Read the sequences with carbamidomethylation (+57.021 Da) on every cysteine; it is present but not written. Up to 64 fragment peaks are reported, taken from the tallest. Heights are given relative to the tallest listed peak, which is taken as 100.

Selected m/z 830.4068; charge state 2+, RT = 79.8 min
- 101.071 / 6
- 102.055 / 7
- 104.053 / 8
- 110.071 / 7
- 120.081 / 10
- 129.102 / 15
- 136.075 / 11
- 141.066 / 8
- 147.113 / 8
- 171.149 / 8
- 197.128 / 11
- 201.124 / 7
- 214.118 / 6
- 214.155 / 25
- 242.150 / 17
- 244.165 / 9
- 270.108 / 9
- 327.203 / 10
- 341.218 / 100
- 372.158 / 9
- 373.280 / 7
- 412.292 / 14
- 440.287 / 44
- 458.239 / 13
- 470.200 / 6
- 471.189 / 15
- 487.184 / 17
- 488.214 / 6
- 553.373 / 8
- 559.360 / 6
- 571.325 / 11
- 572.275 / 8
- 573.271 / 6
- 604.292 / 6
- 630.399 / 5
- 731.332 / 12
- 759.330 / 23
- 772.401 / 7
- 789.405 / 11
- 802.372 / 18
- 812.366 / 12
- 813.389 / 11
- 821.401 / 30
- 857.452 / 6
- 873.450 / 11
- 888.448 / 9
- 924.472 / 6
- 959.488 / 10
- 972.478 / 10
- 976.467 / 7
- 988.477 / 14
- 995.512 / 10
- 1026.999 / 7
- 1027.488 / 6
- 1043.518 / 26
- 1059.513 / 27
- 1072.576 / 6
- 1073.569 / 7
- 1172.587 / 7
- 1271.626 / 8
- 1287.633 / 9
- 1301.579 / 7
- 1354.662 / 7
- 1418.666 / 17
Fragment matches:
y1 +K 147.113
y2 +P 244.165
y3 +P 341.218
y7 772.401
y8 +T 873.450
y9 +D 988.477
y10 +A 1059.513
y11 +I 1172.587
y12 +D 1287.633
y13 +M 1418.666
b2 +QL 242.150
b4 +MD 488.214
y1-H2O 129.102
y9-CH4SO 924.472
y10-CH4SO 995.512
y13-CH4SO 1354.662
b4-NH3 471.189
b12-H2O 1301.579
a1 101.071
a2 214.155
precursor-H2O^2 821.401
imm. M 104.053
Plausible peptides: {"QLMDIADTGNIM(ox)PPK": "very strong"}
Calculated monoisotopic mass: 1658.8008 Da; Error: -1.0 ppm; Explained intensity: 45%; Bond coverage: 10 of 14; Precursor neutral mass: 1658.799 Da; Order not fixed by the main ion series: Q1-L2, G9-M12

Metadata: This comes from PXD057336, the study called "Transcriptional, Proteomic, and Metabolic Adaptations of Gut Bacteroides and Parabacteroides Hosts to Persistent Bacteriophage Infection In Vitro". The protease here was trypsin. Recorded with HCD fragmentation (instrument: Orbitrap Exploris 480).